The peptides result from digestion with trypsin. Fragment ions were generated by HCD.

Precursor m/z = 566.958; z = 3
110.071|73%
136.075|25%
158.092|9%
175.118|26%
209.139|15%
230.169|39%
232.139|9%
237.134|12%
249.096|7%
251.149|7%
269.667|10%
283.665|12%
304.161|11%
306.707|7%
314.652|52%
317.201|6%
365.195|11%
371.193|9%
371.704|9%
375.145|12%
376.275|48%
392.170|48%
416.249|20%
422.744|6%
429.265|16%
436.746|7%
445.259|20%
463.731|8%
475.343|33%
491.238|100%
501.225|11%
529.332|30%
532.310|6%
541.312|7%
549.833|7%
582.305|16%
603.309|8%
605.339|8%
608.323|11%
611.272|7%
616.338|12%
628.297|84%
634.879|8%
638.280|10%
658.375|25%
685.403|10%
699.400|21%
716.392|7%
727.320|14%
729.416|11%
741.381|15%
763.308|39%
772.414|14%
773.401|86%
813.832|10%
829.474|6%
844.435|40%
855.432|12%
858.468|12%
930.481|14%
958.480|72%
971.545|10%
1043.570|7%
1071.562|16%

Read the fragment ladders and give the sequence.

Neutral mass 1697.852 Da (precursor m/z 566.958, 3+).

y-ion ladder, read starting at the C-terminus, from H2O plus a proton (19.018):
y1 175.118: +156.100 = R
y2 232.139: +57.021 = G
y3 392.170: +160.031 = C(+57.02)
y4 491.238: +99.068 = V
y5 628.297: +137.059 = H
y6 741.381: +113.084 = L/I
The gap from the last y ion to the whole peptide (MH+) is 957.48, which corresponds to an unresolved gap

From a start of one proton (1.007), the b ions read from the N-terminal end:
b1 416.249: +415.242 = W with the terminal +229.16
b2 529.332: +113.083 = L/I
b3 658.375: +129.043 = E
b4 773.401: +115.026 = D
b5 844.435: +71.034 = A
b6 958.480: +114.045 = N
b7 1071.562: +113.082 = L/I

Record: peptide [+229.1629]-WLEDANLHVC[+57.0215]GR, matched; mass 1697.851 Da, calculated. The ladders do not distinguish L from I.

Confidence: confident
Fragment annotation:
imm H 110.071
y1-17 158.092
y1 175.118
HV-28 internal 209.139
intact tag 230.169
y2 232.139
HV internal 237.134
LH internal 251.149
y5^2 314.652
y6^2 371.193
y3-17 375.145
y3 392.170
b1 416.249
y8^2 463.731
y4 491.238
b2 529.332
y5-17 611.272
y5 628.297
b3 658.375
y6 741.381
b4 773.401
b5 844.435
a6 930.481
b6 958.480
a7 1043.570
b7 1071.562